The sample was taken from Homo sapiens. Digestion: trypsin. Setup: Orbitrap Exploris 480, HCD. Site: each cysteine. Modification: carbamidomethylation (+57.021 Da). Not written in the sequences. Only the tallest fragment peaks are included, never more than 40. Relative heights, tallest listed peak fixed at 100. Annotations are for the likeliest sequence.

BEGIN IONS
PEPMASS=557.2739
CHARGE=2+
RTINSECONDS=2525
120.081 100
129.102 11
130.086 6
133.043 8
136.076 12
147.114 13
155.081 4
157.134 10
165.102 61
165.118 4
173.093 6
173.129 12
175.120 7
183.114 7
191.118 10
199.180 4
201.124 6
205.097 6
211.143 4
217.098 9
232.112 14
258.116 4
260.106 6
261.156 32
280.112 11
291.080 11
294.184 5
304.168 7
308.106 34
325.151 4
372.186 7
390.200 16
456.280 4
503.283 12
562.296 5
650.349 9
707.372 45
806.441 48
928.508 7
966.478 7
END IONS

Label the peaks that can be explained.
147.11 [y(1)] | 261.16 [y(3)] | 390.20 [y(4)] | 503.28 [y(5)] | 650.35 [y(6)] | 707.37 [y(7)] | 806.44 [y(8)] | 966.48 [y(9)] | 308.11 [b(2)] | 129.10 [y(1)-H2O] | 130.09 [y(1)-NH3] | 372.19 [y(4)-H2O] | 280.11 [a(2)] | 205.10 [internal-GF] | 232.11 [internal-CV-CO] | 260.11 [internal-CV] | 304.17 [internal-VGF] | 120.08 [imm. F] | 133.04 [imm. C(cam)]

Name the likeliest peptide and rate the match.
FCVGFLEGGK
Est. probability: 99%

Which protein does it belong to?
Serine protease 1 (PRSS1, P07477), residues 184 to 193; the same sequence is also encoded elsewhere (other genes: 3).

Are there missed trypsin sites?
No missed sites.

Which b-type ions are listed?
b2.